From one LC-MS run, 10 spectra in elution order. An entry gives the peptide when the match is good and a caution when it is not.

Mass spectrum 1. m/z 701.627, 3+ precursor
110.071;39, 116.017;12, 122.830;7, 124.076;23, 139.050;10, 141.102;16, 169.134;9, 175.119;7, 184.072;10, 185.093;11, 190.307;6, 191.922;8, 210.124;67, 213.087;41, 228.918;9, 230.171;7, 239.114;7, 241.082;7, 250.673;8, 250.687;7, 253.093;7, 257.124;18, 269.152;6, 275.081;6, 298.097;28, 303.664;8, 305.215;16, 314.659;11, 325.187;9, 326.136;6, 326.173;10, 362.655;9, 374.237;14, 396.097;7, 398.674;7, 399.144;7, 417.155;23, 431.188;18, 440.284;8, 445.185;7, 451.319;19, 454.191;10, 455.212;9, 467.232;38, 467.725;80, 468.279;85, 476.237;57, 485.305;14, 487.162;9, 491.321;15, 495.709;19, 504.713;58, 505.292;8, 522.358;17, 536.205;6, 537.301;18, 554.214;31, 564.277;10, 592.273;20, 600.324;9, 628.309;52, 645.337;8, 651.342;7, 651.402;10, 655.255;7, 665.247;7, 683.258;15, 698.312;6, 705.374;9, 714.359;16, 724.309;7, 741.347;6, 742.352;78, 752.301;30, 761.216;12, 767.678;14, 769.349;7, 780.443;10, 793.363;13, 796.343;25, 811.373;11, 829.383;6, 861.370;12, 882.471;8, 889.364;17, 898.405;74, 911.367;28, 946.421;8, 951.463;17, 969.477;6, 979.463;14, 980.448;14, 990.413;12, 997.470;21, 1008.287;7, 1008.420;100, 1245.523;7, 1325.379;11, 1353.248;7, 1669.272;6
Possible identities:
  [TMTpro]-YC[Carbamidomethyl]NSS[Phospho]VPDLEHC[Carbamidomethyl]HT | strong
Matched intensity: 52%
Neutral mass: 2101.859 Da
Annotation:
  1008.420 y8
  468.279 b1
  742.352 b3
  898.405 b5-H3PO4
  504.713 y8++
  628.309 b2
  213.087 internal-PD
  110.071 immonium H
  554.214 y4
  752.301 internal-PDLEHC[Carbamidomethyl]
  911.367 y7
  298.097 internal-HC[Carbamidomethyl]
  796.343 y6
  417.155 y3
  997.470 b6-H3PO4
  592.273 internal-PDLEH
  495.709 y8-H2O++
  257.124 y2
  714.359 a3
  305.215 whole tag
  683.258 y5
  990.413 y8-H2O
  811.373 b4-H2O
  185.093 internal-PD-CO
  326.173 internal-PDL
  455.212 internal-PDLE
  440.284 a1
  398.674 y6++
  665.247 y5-H2O
  399.144 y3-H2O
  239.114 y2-H2O
  275.081 internal-C[Carbamidomethyl]N
  829.383 b4
  536.205 y4-H2O

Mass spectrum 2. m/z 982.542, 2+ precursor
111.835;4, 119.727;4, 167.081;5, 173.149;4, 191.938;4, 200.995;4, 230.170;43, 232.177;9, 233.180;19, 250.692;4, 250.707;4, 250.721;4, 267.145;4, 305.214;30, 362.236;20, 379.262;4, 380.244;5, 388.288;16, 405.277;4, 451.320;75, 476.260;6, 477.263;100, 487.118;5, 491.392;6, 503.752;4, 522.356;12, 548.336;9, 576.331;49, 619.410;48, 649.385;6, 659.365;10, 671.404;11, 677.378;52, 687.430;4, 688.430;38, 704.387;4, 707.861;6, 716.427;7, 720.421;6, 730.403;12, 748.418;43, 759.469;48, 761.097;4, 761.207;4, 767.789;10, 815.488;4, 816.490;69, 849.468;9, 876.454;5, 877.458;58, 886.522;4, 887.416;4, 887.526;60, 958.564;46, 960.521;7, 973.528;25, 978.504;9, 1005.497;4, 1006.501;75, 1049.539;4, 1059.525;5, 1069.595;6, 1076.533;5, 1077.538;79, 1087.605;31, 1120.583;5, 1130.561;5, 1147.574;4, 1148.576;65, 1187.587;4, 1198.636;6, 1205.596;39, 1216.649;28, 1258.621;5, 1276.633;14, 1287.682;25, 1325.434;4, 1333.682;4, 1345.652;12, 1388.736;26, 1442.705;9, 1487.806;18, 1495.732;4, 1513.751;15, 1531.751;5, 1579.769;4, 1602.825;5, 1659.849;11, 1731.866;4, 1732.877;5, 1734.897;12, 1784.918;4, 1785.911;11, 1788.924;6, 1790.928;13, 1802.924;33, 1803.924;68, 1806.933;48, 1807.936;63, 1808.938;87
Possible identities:
  [TMTpro]-GDTVATLS[Phospho]ERVK[TMTpro] | moderate
  [TMTpro]-GDVTATLS[Phospho]ERVK[TMTpro] | very weak
These differ by one swap of neighbours.
Neutral mass: 1963.069 Da
Annotation, taking the likeliest candidate:
  477.263 b2
  451.320 y1
  677.378 b4
  748.418 b5
  305.214 whole tag
  1216.649 y7
  1287.682 y8
  973.528 parent-H2O++
  362.236 b1
  1487.806 y10
  1513.751 b11
  730.403 b5-H2O
  659.365 b4-H2O
  849.468 b6
  707.861 b10++
  1198.636 y7-H2O
  649.385 a4
  720.421 a5
  1602.825 y11
  1495.732 b11-H2O

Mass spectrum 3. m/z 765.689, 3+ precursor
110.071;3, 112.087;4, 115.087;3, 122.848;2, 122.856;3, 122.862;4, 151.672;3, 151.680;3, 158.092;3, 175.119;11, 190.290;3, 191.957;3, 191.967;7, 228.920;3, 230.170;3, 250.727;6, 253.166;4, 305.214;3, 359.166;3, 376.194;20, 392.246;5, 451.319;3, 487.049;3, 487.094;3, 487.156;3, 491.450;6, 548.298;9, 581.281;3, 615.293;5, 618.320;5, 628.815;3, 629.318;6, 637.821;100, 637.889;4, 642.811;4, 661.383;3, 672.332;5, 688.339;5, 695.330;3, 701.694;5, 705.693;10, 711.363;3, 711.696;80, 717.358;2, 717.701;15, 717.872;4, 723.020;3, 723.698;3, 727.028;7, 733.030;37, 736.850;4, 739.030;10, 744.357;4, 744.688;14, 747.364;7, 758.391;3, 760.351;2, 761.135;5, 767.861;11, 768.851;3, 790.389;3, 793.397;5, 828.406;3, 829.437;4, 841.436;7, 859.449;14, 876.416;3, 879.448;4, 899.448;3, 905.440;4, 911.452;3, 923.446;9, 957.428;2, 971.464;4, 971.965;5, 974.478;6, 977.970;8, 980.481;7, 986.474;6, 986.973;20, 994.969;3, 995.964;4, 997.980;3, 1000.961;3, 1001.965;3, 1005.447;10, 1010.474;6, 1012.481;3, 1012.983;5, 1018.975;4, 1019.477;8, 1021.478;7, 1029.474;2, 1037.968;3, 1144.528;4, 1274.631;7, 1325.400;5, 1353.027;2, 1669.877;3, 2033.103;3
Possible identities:
  [TMTpro]-SSS[Phospho]LM[Oxidation]DIREEELEGGSR | weak
  [TMTpro]-SS[Phospho]SLM[Oxidation]DIREEELEGGSR | weak
The doubt is over which residue is modified.
Neutral mass: 2294.045 Da
Annotation, taking the likeliest candidate:
  637.821 y11++
  733.030 parent-H3PO4+++
  376.194 y4
  175.119 y1
  1005.447 y9
  548.298 b3-H3PO4
  923.446 b6-H3PO4
  747.364 y7
  1274.631 y11
  618.320 y6
  392.246 b1
  1144.528 y10-NH3
  736.850 y13-CH4SO++
  744.357 parent-CH4SO+++
  112.087 immonium R-NH3
  628.815 y11-H2O++
  158.092 y1-NH3
  768.851 y13++
  581.281 y10++
  661.383 b4-H3PO4
  790.389 b11-H3PO4++
  359.166 y4-NH3
  695.330 y12++
  305.214 whole tag
  911.452 b13-H3PO4++
  957.428 b6-CH4SO

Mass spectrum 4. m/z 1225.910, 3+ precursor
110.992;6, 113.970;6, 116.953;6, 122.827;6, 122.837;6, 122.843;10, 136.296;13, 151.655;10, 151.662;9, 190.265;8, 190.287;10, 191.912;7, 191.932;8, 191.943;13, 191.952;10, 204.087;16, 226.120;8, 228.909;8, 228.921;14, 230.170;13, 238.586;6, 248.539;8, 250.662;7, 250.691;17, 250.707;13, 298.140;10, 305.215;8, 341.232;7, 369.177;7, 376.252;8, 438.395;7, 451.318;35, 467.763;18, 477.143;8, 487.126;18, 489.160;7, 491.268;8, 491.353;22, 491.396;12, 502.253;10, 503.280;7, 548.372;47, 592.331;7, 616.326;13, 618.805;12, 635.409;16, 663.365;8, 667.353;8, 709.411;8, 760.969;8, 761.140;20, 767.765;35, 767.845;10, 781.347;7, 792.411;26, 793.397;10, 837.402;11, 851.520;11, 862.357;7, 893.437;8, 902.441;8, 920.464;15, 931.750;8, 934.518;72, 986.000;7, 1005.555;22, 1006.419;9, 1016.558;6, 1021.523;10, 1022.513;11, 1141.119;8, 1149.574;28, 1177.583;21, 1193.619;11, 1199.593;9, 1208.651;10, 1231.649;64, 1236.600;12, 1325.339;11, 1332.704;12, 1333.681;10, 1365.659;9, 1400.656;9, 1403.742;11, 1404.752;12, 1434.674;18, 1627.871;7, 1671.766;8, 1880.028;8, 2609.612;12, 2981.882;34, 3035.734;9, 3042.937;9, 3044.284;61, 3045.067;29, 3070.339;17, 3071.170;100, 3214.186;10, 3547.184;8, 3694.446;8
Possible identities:
  [TMTpro]-ASEAEQTQSES[Phospho]PAAEEATAATPEAPQEEK[TMTpro] | very strong
Matched intensity: 31%
Neutral mass: 3674.708 Da
Annotation:
  934.518 y5
  1231.649 y8
  451.318 y1
  1149.574 b8
  792.411 b5
  1005.555 y6
  1434.674 b11-H3PO4
  467.763 y5++
  920.464 b6
  616.326 y8++
  1332.704 y9
  1236.600 b9
  1404.752 y10 M+1
  1403.742 y10
  1021.523 b7
  298.140 internal-PEA
  1365.659 b10
  709.411 y3
  305.215 whole tag
  376.252 b1
  902.441 b6-H2O
  663.365 b4
  369.177 internal-PAAE
  503.280 y6++
  592.331 b3

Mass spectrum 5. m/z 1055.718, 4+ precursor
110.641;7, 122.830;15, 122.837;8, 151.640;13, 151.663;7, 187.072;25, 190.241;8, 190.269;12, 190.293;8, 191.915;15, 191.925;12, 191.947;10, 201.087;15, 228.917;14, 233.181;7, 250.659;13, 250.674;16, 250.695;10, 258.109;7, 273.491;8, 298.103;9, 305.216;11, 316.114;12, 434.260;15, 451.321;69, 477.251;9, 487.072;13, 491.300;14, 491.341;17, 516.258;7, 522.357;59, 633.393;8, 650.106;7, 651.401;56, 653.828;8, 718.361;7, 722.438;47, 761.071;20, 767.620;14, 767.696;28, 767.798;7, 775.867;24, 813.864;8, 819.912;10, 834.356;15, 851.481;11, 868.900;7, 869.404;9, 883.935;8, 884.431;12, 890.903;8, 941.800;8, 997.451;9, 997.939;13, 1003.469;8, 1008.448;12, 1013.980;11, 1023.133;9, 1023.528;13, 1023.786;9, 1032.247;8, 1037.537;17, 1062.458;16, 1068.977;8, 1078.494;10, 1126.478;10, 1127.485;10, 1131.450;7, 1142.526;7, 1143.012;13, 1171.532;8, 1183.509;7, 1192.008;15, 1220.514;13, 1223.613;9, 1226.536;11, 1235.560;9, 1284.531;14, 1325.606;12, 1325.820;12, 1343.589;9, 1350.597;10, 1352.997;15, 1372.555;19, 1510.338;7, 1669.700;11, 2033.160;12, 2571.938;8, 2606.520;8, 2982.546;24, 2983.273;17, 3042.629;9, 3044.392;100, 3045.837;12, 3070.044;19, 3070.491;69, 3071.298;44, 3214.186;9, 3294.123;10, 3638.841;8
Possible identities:
  [TMTpro]-EGS[Phospho]SEK[TMTpro]DEGEQEEEEGETEAEGEGEEAEAK[TMTpro] | weak
  [TMTpro]-EGSS[Phospho]EK[TMTpro]DEGEQEEEEGETEAEGEGEEAEAK[TMTpro] | very weak
The doubt is over which residue is modified.
Neutral mass: 4218.843 Da
Annotation, taking the likeliest candidate:
  451.321 y1
  522.357 y2
  651.401 y3
  722.438 y4
  775.867 b8++
  1037.537 y7
  434.260 b1
  316.114 internal-EGE
  884.431 b11-H3PO4++ M+1
  305.216 whole tag
  851.481 y5
  819.912 b10-H3PO4++
  997.451 b12++
  298.103 internal-EGE-H2O
  869.404 b10++ M+1
  1223.613 y9
  653.828 b6++
  633.393 y3-H2O
  883.935 b11-H3PO4++
  868.900 b10++
  258.109 internal-AEG

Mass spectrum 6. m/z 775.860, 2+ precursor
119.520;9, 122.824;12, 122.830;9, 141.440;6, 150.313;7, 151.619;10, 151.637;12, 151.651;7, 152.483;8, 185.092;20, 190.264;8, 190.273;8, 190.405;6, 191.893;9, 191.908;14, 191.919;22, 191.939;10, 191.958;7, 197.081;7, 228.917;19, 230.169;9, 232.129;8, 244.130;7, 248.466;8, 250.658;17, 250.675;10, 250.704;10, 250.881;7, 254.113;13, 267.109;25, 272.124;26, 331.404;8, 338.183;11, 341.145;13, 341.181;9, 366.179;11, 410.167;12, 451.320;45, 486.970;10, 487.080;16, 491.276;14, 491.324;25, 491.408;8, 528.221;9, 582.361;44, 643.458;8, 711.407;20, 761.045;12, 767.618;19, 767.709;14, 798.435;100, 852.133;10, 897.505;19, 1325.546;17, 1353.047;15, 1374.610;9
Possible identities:
  [Acetyl]-AASS[Phospho]SQVSEMK[TMTpro] | weak
  [Acetyl]-AASSS[Phospho]QVSEMK[TMTpro] | very weak
  [Acetyl]-AAS[Phospho]SSQVSEMK[TMTpro] | very weak
The doubt is over which residue is modified.
Neutral mass: 1549.705 Da
Annotation, taking the likeliest candidate:
  798.435 y4
  451.320 y1
  582.361 y2
  272.124 b3
  185.092 b2
  711.407 y3
  897.505 y5
  254.113 b3-H2O
  341.145 b4-H3PO4
  244.130 a3

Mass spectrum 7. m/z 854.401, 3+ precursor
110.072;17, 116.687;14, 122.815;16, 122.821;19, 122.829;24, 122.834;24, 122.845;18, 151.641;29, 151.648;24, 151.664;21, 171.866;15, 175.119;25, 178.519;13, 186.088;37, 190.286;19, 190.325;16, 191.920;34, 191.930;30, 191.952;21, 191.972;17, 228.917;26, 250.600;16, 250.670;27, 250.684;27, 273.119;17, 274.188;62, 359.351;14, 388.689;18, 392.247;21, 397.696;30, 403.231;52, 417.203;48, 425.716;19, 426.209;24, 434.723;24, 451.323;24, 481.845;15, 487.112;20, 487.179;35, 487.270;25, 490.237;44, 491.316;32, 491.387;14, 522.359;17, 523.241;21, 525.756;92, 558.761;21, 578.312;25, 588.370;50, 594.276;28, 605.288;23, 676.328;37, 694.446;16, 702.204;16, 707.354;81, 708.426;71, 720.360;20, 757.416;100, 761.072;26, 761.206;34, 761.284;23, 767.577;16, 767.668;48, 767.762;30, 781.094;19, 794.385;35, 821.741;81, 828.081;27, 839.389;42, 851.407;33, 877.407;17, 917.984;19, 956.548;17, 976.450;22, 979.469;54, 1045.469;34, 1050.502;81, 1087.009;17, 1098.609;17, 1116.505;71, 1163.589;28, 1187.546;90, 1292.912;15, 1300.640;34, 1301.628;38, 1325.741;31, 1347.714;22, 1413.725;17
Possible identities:
  [TMTpro]-SADESGQALLAAS[Phospho]HYASDEVR | very strong
Matched intensity: 39%
Neutral mass: 2560.181 Da
Annotation:
  1187.546 y11-H3PO4
  707.354 b4
  1050.502 b8
  821.741 parent-H3PO4+++
  1116.505 y10-H3PO4
  274.188 y2
  979.469 b7
  403.231 y3
  839.389 y7
  676.328 y6
  794.385 b5
  1045.469 y9-H3PO4
  1300.640 y12-H3PO4
  851.407 b6
  1163.589 b9
  594.276 y11-H3PO4++
  175.119 y1
  578.312 b3
  605.288 y5
  1347.714 b11
  976.450 y8
  392.247 b1
  523.241 y9-H3PO4++
  558.761 y10-H3PO4++
  273.119 internal-SGQ
  110.072 immonium H
  1413.725 y13-H3PO4

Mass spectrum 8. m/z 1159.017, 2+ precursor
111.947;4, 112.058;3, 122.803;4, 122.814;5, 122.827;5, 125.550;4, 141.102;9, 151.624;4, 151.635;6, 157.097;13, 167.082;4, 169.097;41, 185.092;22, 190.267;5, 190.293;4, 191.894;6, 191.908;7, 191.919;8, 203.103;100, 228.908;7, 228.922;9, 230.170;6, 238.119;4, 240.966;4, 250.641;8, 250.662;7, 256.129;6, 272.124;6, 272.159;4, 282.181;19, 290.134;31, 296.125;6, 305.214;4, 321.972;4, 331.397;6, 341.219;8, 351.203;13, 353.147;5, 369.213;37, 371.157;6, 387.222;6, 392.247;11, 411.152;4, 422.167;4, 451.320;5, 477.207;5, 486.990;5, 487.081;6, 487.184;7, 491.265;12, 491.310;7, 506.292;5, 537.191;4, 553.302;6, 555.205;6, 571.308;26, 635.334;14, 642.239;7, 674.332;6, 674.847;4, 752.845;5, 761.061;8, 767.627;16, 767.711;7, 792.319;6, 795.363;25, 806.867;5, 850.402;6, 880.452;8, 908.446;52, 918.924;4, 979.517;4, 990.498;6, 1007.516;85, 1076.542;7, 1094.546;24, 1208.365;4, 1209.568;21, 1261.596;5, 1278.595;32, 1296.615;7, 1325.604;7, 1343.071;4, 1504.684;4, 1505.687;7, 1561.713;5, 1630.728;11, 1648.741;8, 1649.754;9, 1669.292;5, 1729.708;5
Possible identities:
  [TMTpro]-SNEC[Carbamidomethyl]LVSDS[Phospho]PEGSPALSPS | weak
  [TMTpro]-SNEC[Carbamidomethyl]LVSDSPEGS[Phospho]PALSPS | weak
The doubt is over which residue is modified.
Neutral mass: 2316.019 Da
Annotation, taking the likeliest candidate:
  203.103 y2
  1007.516 b6
  908.446 b5
  169.097 internal-PA
  369.213 internal-SPAL
  1278.595 b9-H3PO4
  290.134 y3
  571.308 y6
  795.363 b4
  1094.546 b7
  185.092 y2-H2O
  1209.568 b8
  282.181 internal-PAL
  635.334 b3
  392.247 b1
  1649.754 b13-H3PO4 M+1
  141.102 internal-PA-CO
  880.452 a5
  1648.741 b13-H3PO4
  1076.542 b7-H2O
  1505.687 b11-H3PO4 M+1
  371.157 internal-PEGS
  256.129 internal-SPA
  553.302 y6-H2O
  272.124 y3-H2O
  1561.713 b12-H3PO4
  1729.708 b13-NH3
  506.292 b2
  979.517 a6
  272.159 internal-ALS
  305.214 whole tag
  1504.684 b11-H3PO4
  238.119 internal-SPA-H2O

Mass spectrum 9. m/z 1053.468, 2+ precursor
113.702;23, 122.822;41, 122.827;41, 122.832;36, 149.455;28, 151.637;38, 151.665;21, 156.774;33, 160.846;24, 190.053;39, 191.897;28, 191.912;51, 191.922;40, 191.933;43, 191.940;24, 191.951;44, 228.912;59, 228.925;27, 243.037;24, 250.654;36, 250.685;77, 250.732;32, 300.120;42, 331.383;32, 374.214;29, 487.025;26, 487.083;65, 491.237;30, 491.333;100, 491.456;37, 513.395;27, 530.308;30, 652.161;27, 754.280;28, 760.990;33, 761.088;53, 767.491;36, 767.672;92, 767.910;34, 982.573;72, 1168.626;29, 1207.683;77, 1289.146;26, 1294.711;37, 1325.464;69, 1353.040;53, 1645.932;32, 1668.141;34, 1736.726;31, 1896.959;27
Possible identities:
  [Acetyl]-M[Oxidation]ENS[Phospho]PDSPQPLELGVAAGR | strong
Matched intensity: 14%
Neutral mass: 2104.921 Da
Annotation:
  1207.683 y12
  982.573 y10
  190.053 b1
  1294.711 y13
  530.308 y6
  374.214 y4

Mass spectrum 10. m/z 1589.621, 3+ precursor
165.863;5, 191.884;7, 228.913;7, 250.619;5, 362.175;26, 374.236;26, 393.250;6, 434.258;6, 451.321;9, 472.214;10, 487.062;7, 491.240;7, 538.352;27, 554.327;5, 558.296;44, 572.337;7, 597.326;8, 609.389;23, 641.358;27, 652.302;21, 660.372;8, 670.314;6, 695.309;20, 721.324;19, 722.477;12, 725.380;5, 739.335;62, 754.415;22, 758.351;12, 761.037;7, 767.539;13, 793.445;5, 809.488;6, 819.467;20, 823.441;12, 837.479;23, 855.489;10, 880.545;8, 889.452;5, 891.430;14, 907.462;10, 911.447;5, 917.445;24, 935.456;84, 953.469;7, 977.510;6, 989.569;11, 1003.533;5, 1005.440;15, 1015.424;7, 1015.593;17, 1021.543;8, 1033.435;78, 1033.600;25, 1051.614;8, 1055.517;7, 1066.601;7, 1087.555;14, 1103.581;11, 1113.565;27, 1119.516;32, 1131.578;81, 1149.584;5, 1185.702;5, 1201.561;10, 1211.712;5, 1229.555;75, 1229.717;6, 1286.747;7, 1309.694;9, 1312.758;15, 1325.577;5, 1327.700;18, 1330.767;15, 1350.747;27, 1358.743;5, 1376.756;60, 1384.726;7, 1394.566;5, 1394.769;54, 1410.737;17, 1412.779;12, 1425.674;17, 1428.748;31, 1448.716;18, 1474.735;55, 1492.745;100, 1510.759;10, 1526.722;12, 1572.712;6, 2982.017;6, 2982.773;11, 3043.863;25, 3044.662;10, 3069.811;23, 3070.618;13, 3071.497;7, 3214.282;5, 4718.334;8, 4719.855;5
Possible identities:
  [TMTpro]-EYQANDS[Phospho]DSDGPILYTDDDDEEDDDDDS[Phospho]SGESALASK[TMTpro] | very weak
  [TMTpro]-EYQANDS[Phospho]DSDGPILYTDDDDEEDDDDDSS[Phospho]GESALASK[TMTpro] | very weak
  [TMTpro]-EYQANDS[Phospho]DSDGPILYT[Phospho]DDDDEEDDDDDSSGESALASK[TMTpro] | very weak
  [TMTpro]-EYQANDSDS[Phospho]DGPILYTDDDDEEDDDDDS[Phospho]SGESALASK[TMTpro] | very weak
The doubt is over which residue is modified.
Neutral mass: 4765.841 Da
Annotation, taking the likeliest candidate:
  538.352 y2
  609.389 y3
  652.302 y10-NH3++
  722.477 y4
  451.321 y1
  597.326 b2
  880.545 y6
  1066.601 y8
  434.258 b1
  725.380 b3

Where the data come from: The sample was obtained from Mus musculus. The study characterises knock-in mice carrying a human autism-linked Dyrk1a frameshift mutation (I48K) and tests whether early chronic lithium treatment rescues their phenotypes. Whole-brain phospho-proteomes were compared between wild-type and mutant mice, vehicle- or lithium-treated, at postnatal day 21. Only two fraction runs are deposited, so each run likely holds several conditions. Recorded for this sample: material: whole brain; time: postnatal day 21; extract: phosphopeptide immunoaffinity enrichment. Digestion was done with trypsin. The instrument in this experiment was Orbitrap Fusion; ions were fragmented by HCD.